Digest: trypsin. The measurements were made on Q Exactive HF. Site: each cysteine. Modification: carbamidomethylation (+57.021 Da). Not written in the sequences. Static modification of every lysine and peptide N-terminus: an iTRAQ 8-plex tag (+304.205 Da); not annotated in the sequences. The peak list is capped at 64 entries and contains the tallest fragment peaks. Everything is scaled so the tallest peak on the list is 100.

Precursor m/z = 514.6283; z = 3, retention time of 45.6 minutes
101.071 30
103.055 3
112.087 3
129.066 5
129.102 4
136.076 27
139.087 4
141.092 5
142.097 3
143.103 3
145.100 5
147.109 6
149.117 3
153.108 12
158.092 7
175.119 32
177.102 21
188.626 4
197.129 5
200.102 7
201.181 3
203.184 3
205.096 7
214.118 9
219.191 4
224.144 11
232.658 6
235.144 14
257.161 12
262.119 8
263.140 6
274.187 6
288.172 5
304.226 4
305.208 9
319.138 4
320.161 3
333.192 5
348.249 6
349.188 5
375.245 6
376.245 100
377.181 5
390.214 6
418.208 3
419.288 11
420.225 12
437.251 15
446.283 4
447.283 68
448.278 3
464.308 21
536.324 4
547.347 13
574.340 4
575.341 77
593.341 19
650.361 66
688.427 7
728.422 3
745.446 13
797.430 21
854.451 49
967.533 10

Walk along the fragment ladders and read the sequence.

For precursor m/z 514.6283 and charge 3+: neutral mass 1540.863 Da.

y series (read from the C-terminus; start 19.018, water plus a proton):
y1 175.119: +156.101 = R
y2 274.187: +99.068 = V
y3 437.251: +163.064 = Y
y4 536.324: +99.073 = V
y5 593.341: +57.017 = G
y6 650.361: +57.020 = G
y7 797.430: +147.069 = F
y8 854.451: +57.021 = G
y9 967.533: +113.082 = L/I
From the final y ion to the full peptide (MH+): 574.34 = maybe N + R, after taking off the terminal +304.21; order not shown

Reading the b ions from the N-terminus, with a proton (1.007) as the start:
b1 376.245: +375.238 = A with the terminal +304.21
b2 447.283: +71.038 = A
b3 575.341: +128.058 = Q
b4 688.427: +113.086 = L/I
b5 745.446: +57.019 = G

Result: AAQLGFGGVYVR, 1540.867 Da (calculated). Note that the steps do not separate L from I.

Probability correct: 0.99
Interpreted peaks:
immonium Q: 101.07
immonium R-NH3: 112.09
immonium Y: 136.08
y1-NH3: 158.09
y1: 175.12
int(GF-CO): 177.10
int(AQ): 200.10
int(GF): 205.10
int(GGV): 214.12
int(VY-CO): 235.14
y2-NH3: 257.16
int(GFG): 262.12
int(VY): 263.14
y2: 274.19
int(GFGG): 319.14
int(GVY): 320.16
a1: 348.25
b1: 376.25
int(GGVY): 377.18
a2: 419.29
y3-NH3: 420.23
y3: 437.25
b2: 447.28
y4: 536.32
a3: 547.35
b3: 575.34
y5: 593.34
y6: 650.36
b4: 688.43
b5-NH3: 728.42
b5: 745.45
y7: 797.43
y8: 854.45
y9: 967.53